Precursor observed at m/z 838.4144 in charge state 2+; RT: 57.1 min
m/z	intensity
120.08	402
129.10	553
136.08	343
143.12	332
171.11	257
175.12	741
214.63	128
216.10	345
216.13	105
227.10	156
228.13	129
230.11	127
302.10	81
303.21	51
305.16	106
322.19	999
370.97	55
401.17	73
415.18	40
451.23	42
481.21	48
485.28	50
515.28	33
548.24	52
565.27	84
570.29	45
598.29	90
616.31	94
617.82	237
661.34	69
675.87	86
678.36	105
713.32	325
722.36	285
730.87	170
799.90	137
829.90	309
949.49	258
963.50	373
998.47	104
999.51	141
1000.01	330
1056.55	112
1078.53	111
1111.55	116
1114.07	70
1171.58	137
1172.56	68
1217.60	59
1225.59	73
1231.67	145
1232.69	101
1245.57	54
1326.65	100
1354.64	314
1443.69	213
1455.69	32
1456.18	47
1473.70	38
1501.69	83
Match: SQPERDWVLNEFR [secure]
Elemental formula: C74H110N22O23
Error: +1.7 ppm
Cleavages seen: 9 of 12
Protein's organism: Mus musculus
Order taken from the database: S1-Q2, P3-E4, W7-V8
Interpreted peaks:
322.19  y2
175.12  y1
120.08  F immonium
963.50  y7
216.10  b2
713.32  b6
1354.64  b11
829.90  precursor-NH3^2+
722.36  y11-NH3^2+
617.82  y9^2+
1443.69  y11-NH3
730.87  y11^2+
227.10  int(PE)
228.13  int(LN)
1111.55  b9
1078.53  y8
305.16  y2-NH3
678.36  y5
998.47  b8
1326.65  a11
598.29  b5
565.27  y4
1501.69  b12
1225.59  b10
661.34  y5-NH3
1217.60  y9-NH3
548.24  y4-NH3
451.23  y3

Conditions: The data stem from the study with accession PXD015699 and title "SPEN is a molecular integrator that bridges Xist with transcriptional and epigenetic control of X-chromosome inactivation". Species sampled: Mus musculus. Sample details: material: nuclear extract; extract: GFP-trap immunoprecipitate. Peptides were generated by digestion with trypsin. Spectra from Q Exactive HF-X, fragmentation method HCD.